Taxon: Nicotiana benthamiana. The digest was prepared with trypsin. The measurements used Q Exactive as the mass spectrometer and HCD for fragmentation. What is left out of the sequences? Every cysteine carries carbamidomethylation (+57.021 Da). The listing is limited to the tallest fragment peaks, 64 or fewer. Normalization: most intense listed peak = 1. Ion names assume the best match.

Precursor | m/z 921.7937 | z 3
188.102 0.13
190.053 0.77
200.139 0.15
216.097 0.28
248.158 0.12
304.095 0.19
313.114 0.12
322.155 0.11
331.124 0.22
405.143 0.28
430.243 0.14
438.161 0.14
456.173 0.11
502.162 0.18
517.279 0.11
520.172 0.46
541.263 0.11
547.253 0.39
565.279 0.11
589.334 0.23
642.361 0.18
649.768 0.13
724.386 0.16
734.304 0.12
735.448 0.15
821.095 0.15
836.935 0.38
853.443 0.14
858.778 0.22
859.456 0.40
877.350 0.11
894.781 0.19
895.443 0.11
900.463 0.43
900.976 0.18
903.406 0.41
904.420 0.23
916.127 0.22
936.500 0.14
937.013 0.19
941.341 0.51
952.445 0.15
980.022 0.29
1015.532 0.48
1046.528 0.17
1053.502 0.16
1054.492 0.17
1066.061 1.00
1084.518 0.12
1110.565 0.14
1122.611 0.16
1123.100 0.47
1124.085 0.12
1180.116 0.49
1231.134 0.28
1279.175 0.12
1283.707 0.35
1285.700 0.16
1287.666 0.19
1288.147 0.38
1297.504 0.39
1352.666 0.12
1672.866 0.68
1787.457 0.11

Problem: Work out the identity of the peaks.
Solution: 248.16 (y2), 589.33 (y5), 430.24 (y7 2+), 1283.71 (y11), 642.36 (y11 2+), 1672.87 (y14), 836.94 (y14 2+), 900.98 (y15 2+), 936.50 (y16 2+), 980.02 (y17 2+), 1015.53 (y18 2+), 1066.06 (y19 2+), 1122.61 (y20 2+), 1180.12 (y21 2+), 1287.67 (y23 2+), 858.78 (y23 3+), 190.05 (b1), 304.10 (b2), 405.14 (b3), 520.17 (b4), 734.30 (b6), 895.44 (b16 2+), 456.17 (b4-CH4SO), 502.16 (b4-H2O), 900.46 (prec-CH4SO 3+), 916.13 (prec-NH3 3+), 188.10 (internal NT-CO), 200.14 (internal AK), 216.10 (internal NT), 313.11 (internal NTD-H2O), 331.12 (internal NTD)

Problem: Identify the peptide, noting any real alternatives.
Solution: (+42.01)-M(+15.99)NTDITASAKPEYPVIDRNPPFTK, probability 99%